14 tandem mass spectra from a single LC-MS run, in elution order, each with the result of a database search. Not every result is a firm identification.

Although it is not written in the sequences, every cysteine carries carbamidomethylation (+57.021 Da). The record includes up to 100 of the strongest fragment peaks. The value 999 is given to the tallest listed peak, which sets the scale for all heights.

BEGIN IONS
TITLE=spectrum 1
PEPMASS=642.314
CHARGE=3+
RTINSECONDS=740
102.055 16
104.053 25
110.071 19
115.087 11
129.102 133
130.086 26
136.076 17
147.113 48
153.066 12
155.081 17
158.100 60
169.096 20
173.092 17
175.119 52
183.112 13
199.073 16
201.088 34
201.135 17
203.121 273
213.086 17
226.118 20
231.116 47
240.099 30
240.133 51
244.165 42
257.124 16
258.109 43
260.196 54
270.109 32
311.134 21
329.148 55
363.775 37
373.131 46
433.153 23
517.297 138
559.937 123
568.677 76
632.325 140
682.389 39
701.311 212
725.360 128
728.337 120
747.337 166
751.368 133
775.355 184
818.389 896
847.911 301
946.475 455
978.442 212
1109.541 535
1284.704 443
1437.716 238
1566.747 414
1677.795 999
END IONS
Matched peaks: 102.055 is E immonium | 104.053 is M immonium | 129.102 is y1-H2O | 130.086 is y1-NH3 | 136.076 is Y immonium | 147.113 is y1 | 173.092 is EA-CO internal | 201.088 is EA internal | 203.121 is a2 | 231.116 is b2 | 240.099 is QE-H2O internal | 258.109 is QE internal | 260.196 is y2 | 373.131 is DEQ internal | 517.297 is y4 | 632.325 is y5 | 818.389 is y7 | 847.911 is y14²⁺ | 946.475 is y8 | 1109.541 is y9 | 1437.716 is y12 | 1566.747 is y13 | 1677.795 is y14-NH3
Best candidate: MVQEAEKYKADDEQLK (0.99)
Calculated mass: 1923.9248 Da; Residues the ladder does not order: M1-V2, A5-K7, A10-D11, E13-Q14

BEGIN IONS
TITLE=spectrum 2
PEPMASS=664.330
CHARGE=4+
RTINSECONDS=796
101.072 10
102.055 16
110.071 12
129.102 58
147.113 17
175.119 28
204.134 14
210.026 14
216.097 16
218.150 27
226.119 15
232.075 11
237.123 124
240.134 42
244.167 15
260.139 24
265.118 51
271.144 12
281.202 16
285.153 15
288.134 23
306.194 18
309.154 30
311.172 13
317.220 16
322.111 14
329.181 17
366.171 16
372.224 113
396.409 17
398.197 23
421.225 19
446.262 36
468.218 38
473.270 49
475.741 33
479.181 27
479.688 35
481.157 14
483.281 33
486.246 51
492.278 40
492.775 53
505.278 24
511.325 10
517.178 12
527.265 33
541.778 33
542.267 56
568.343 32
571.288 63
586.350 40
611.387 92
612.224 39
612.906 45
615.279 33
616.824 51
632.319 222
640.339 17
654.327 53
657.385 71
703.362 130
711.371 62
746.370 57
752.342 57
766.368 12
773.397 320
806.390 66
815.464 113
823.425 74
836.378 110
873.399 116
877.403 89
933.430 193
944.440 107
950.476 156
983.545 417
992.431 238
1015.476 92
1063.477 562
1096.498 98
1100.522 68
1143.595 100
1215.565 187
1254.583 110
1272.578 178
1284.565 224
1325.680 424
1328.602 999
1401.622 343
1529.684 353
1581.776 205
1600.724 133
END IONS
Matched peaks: 101.072 is Q immonium | 102.055 is E immonium | 129.102 is y1-H2O | 147.113 is y1 | 204.134 is y2 | 226.119 is b3-NH3 | 240.134 is AAP internal | 311.172 is AAPA internal | 372.224 is y4 | 473.270 is y5 | 483.281 is y11-H2O²⁺ | 486.246 is b10²⁺ | 492.278 is y11²⁺ | 542.267 is b11-NH3²⁺ | 568.343 is y6-H2O | 571.288 is b6 | 586.350 is y6 | 657.385 is y7 | 711.371 is y16-H2O²⁺ | 815.464 is y9 | 836.378 is b17²⁺ | 983.545 is y11 | 1100.522 is b11 | 1215.565 is b12 | 1254.583 is b27²⁺ | 1272.578 is b13 | 1401.622 is b14 | 1529.684 is b15 | 1600.724 is b16
Best candidate: KGGRGDVATEEDGEQAAPASAALTPAGK (0.99)
Calculated mass: 2653.2944 Da; Residues the ladder does not order: K1-D6, V7-E10, P18-A19, S20-A21, P25-A26

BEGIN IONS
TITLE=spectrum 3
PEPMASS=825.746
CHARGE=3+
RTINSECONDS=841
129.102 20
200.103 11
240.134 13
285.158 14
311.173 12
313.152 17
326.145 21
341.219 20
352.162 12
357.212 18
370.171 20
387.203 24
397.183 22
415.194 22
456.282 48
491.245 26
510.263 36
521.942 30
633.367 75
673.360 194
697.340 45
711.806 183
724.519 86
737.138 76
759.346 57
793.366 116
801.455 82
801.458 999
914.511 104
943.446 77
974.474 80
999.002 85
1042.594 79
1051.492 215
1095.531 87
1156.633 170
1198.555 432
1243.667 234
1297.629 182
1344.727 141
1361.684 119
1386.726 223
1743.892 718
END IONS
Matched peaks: 129.102 is y1-H2O | 200.103 is b3 | 240.134 is PAA internal | 313.152 is PGAS internal | 326.145 is b5-H2O | 397.183 is b6-H2O | 415.194 is b6 | 510.263 is b7-H2O | 633.367 is y6 | 801.458 is y8 | 974.474 is y22²⁺ | 1042.594 is y11 | 1156.633 is y13 | 1243.667 is y14 | 1344.727 is y15 | 1743.892 is y20
Best candidate: AAGSGALGM(ox)PGASSTSGGGALPAASATRK (0.90)
Calculated mass: 2474.2183 Da; Residues the ladder does not order: A1-G3, S4-A6, G8-M9, P10-S14, G19-L21, P22-A23, A24-K29

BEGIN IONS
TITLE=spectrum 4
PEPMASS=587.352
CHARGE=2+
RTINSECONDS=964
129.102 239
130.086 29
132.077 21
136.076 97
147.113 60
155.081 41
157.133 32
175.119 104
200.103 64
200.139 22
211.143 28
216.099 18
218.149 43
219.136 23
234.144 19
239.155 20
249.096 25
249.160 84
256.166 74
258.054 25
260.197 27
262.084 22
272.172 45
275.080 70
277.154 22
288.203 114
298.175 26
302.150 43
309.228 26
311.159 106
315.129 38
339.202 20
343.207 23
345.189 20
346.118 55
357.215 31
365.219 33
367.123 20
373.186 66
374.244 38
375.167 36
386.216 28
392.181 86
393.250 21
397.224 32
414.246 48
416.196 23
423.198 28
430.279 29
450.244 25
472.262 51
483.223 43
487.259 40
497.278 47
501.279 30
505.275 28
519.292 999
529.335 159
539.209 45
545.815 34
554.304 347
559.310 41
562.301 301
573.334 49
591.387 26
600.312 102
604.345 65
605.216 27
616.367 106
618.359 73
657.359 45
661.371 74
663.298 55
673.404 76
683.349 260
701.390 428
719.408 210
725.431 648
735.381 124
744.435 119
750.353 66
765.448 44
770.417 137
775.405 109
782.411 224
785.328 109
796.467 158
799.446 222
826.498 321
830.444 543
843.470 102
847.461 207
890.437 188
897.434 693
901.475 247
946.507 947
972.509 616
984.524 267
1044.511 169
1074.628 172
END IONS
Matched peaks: 129.102 is y1-H2O | 130.086 is y1-NH3 | 147.113 is y1 | 200.139 is y2-H2O | 211.143 is b2-NH3 | 218.149 is y2 | 298.175 is TVP internal | 302.150 is PGF internal | 309.228 is b3-H2O | 365.219 is y3 | 373.186 is PGFA internal | 519.292 is y5 | 618.359 is y6 | 701.390 is y7-H2O | 719.408 is y7 | 830.444 is y8-NH3 | 847.461 is y8 | 1074.628 is y10
Best candidate: VKVQTVPGFAK (0.99)
Calculated mass: 1172.6917 Da; Residues the ladder does not order: K2-V3, P7-G8
Probable second peptide in the scan: LNM(ox)APTIPAAR/2 at m/z 585.82, with 175.119 is y1 | 375.167 is b3 | 414.246 is y4 | 725.431 is y7 | 796.467 is y8

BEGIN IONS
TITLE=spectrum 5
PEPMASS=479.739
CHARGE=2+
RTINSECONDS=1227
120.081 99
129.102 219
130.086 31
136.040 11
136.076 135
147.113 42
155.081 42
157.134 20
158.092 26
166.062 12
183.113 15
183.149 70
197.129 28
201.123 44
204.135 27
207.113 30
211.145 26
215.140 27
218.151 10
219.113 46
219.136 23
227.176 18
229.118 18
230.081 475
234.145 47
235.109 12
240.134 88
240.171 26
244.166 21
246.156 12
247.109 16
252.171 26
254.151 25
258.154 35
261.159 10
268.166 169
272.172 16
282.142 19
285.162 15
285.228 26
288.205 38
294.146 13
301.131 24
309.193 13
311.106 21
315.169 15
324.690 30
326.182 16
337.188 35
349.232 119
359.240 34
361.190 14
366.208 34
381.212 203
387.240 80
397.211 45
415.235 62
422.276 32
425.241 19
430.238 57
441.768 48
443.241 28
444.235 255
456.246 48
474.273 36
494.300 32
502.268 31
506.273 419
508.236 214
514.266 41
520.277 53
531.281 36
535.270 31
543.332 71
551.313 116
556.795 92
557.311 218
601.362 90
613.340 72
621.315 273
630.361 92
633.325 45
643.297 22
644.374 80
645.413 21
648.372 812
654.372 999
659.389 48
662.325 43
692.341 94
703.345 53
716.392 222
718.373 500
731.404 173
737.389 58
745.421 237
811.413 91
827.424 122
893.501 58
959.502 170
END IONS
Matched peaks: 120.081 is F immonium | 129.102 is y1-H2O | 130.086 is y1-NH3 | 136.076 is Y immonium | 147.113 is y1 | 234.145 is y2 | 247.109 is b2-CH4SO | 311.106 is b2 | 324.690 is y6²⁺ | 381.212 is y3 | 494.300 is y4 | 514.266 is b5-CH4SO | 551.313 is y5 | 630.361 is y6-H2O | 648.372 is y6 | 731.404 is y7-CH4SO
Best candidate: YM(ox)PGIFSK (0.99)
Calculated mass: 957.4630 Da; Residues the ladder does not order: Y1-M2

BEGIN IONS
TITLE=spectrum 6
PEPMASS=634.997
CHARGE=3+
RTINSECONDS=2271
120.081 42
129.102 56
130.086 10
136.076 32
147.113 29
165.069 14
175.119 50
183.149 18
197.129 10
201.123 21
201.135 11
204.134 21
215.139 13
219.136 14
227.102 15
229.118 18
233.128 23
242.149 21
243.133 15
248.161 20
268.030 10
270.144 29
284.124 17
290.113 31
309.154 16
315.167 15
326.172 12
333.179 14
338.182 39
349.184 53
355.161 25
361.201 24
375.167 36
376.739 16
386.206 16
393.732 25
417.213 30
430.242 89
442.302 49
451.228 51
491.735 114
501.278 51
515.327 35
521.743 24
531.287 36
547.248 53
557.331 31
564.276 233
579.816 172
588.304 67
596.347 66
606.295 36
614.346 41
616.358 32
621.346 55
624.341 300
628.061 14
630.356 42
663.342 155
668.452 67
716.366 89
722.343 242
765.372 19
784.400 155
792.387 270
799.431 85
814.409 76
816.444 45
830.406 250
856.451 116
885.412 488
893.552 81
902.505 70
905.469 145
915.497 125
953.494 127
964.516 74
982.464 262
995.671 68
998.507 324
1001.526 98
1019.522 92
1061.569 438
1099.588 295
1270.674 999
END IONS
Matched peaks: 136.076 is Y immonium | 175.119 is y1 | 284.124 is EGP internal | 326.172 is EVP internal | 338.182 is y2 | 355.161 is EGPA internal | 361.201 is b7²⁺ | 375.167 is PYN internal | 547.248 is y4-NH3 | 564.276 is y4 | 596.347 is a6 | 624.341 is b6 | 663.342 is y5 | 792.387 is y6 | 905.469 is y7 | 998.507 is b9 | 1019.522 is y8
Best candidate: IREGPAPYNLEVPEYR (0.99)
Calculated mass: 1901.9636 Da; Residues the ladder does not order: I1-A6, P13-E14

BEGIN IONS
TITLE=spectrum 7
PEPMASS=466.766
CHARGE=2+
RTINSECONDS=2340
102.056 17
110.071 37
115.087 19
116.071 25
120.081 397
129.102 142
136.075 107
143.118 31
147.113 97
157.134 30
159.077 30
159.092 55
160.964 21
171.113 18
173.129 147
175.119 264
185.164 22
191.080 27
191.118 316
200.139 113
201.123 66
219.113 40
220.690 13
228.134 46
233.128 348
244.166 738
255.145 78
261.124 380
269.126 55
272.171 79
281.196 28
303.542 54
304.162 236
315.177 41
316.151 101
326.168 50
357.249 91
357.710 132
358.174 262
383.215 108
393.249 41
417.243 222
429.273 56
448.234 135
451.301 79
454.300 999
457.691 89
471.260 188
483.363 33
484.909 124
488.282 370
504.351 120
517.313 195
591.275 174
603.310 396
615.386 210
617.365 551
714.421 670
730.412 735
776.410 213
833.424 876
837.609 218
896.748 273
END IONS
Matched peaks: 120.081 is F immonium | 129.102 is y1-H2O | 136.075 is Y immonium | 147.113 is y1 | 191.118 is a2 | 219.113 is b2 | 244.166 is y2 | 357.249 is y3 | 357.710 is y6²⁺ | 358.174 is PYP internal | 454.300 is y4 | 471.260 is PYPL internal | 617.365 is y5 | 714.421 is y6
Best candidate: AFPYPLPK (0.99)
Calculated mass: 931.5167 Da; Residues the ladder does not order: A1-F2

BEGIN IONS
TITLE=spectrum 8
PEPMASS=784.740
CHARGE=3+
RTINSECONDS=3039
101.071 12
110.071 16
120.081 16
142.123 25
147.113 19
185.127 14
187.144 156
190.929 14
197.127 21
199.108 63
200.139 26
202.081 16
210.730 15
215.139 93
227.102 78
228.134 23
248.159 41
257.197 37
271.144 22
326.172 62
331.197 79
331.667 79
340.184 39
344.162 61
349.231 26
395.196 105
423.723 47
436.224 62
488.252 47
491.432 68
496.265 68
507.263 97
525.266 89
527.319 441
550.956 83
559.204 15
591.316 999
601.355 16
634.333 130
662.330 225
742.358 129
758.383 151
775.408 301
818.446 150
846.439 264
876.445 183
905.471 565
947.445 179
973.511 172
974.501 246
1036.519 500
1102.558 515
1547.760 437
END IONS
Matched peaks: 101.071 is Q immonium | 110.071 is H immonium | 147.113 is y1 | 187.144 is a2 | 197.127 is b2-H2O | 215.139 is b2 | 248.159 is y2 | 331.197 is y3-CH4SO | 340.184 is PEI internal | 344.162 is PVM(ox) internal | 395.196 is y3 | 525.266 is PEINA internal | 527.319 is y5-CH4SO | 591.316 is y5 | 818.446 is y7 | 876.445 is b8 | 905.471 is y8 | 1036.519 is y9
Best candidate: ITPEINAHLAQQMSNLPVM(ox)TK (0.90)
Calculated mass: 2351.1977 Da; Residues the ladder does not order: I1-T2, P3-H8, L9-Q12, N15-L16, P17-V18

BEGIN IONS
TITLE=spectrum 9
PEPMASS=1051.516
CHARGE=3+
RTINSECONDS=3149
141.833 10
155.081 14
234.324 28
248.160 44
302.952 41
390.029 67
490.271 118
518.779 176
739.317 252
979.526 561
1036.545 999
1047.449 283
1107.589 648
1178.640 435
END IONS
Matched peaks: 155.081 is PG internal | 248.160 is y2 | 490.271 is y10²⁺ | 518.779 is y11²⁺ | 979.526 is y10 | 1036.545 is y11 | 1107.589 is y12 | 1178.640 is y13
Best candidate: AAPGFTDVM(ox)GEGGEVQGLELAAGPGGGHVVQTK (0.60)

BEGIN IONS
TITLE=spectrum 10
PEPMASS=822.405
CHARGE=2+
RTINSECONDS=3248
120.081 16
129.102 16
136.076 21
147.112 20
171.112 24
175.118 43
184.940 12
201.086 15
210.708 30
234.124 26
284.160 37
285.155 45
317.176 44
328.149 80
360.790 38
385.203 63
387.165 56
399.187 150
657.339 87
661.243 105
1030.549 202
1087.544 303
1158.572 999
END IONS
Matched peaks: 171.112 is VA internal | 175.118 is y1 | 201.086 is b2 | 387.165 is b3 | 1087.544 is y10 | 1158.572 is y11
Best candidate: EAWVAEQEALEAAAR (0.90)
Calculated mass: 1642.7951 Da; Residues the ladder does not order: E1-A2, E6-A14

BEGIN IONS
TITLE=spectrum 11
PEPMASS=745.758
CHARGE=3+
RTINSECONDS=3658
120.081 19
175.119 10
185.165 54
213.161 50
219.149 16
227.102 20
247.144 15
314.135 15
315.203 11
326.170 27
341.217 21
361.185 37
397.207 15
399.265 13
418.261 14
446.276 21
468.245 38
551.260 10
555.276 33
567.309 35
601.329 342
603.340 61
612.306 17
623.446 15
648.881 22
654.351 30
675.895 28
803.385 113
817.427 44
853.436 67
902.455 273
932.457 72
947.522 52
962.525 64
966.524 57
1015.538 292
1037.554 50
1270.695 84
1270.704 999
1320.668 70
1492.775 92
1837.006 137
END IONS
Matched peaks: 185.165 is a2 | 213.161 is b2 | 227.102 is PE internal | 314.135 is SPE internal | 326.170 is PEV internal | 341.217 is VAAV internal | 397.207 is PEVA internal | 399.265 is b4 | 418.261 is y4 | 468.245 is PEVAA internal | 567.309 is PEVAAV internal | 603.340 is y6 | 817.427 is y8 | 932.457 is y9 | 962.525 is y19²⁺ | 1270.704 is y12 | 1837.006 is y18
Best candidate: VLVSPEVAAVPLKDVDGQLASK (0.90)
Calculated mass: 2234.2522 Da; Residues the ladder does not order: V1-L2, P5-V10, P11-K13, V15-D16, G17-Q18, L19-K22

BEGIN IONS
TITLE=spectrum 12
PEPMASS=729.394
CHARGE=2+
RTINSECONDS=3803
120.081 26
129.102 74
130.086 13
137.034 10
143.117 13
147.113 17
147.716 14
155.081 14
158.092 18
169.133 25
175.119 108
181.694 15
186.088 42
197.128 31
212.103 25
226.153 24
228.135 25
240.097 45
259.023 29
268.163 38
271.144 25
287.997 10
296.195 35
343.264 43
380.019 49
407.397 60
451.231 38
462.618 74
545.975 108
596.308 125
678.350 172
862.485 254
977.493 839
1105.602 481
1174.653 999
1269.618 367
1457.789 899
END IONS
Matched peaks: 120.081 is F immonium | 158.092 is y1-NH3 | 175.119 is y1 | 212.103 is a2 | 240.097 is b2 | 596.308 is b5 | 678.350 is y5 | 862.485 is y7 | 977.493 is y8 | 1105.602 is y9
Best candidate: (pyro)-QQIKDALLQFDR (0.99)
Calculated mass: 1456.7674 Da; Residues the ladder does not order: Q1-Q2, A6-L7, L8-D11

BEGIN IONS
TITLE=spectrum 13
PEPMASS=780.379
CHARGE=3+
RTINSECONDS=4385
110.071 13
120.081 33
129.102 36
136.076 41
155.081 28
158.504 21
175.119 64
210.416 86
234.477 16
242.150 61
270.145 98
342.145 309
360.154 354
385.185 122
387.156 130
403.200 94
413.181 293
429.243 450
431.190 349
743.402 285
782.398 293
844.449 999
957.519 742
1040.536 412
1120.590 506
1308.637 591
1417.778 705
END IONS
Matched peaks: 120.081 is F immonium | 129.102 is y1-H2O | 136.076 is Y immonium | 242.150 is LQ internal | 342.145 is b3-H2O | 360.154 is b3 | 413.181 is b4-H2O | 429.243 is y4 | 431.190 is b4 | 743.402 is y7 | 844.449 is y8 | 957.519 is y9 | 1120.590 is y10
Best candidate: (pyro)-QFTALQEETGMYITGEKPANK (0.90)
Calculated mass: 2338.1151 Da; Residues the ladder does not order: Q1-T3, L5-M11, G15-K17, P18-K21

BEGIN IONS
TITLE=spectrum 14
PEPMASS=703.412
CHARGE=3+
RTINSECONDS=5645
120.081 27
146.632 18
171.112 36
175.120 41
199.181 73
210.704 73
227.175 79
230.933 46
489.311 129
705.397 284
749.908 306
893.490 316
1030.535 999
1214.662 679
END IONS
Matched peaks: 120.081 is F immonium | 171.112 is VA internal | 175.120 is y1 | 199.181 is a2 | 227.175 is b2 | 893.490 is y9 | 1030.535 is y10 | 1214.662 is y12
Best candidate: LLVALTPSVIAHSALAAGFTR (0.90)
Calculated mass: 2107.2154 Da; Residues the ladder does not order: V3-V9, I10-A11, S13-T20

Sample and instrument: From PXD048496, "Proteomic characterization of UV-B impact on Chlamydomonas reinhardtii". Organism: Chlamydomonas reinhardtii. Sample details: material: cells, membrane-enriched pellet; treatment: UV-B; time: 16 h; medium: High Salt Medium. The protease here was trypsin. The instrument used was Q Exactive HF.